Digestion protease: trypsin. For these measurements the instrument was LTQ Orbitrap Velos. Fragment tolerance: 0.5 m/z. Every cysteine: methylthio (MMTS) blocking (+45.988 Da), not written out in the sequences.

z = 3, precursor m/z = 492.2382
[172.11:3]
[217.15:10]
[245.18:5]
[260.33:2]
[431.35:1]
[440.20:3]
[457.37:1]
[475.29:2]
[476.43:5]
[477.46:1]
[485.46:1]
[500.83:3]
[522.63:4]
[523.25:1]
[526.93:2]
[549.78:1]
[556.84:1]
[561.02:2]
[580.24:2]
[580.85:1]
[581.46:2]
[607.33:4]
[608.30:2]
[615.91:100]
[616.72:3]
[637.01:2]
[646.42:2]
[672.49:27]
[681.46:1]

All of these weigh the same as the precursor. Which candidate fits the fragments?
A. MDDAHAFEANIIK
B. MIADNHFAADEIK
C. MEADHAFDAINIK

B: MIADNHFAADEIK.

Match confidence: 99%
Ions assigned: 217.15 (a2), 245.18 (b2), 522.63 (y9^2), 580.24 (y10^2), 615.91 (y11^2), 672.49 (y12^2)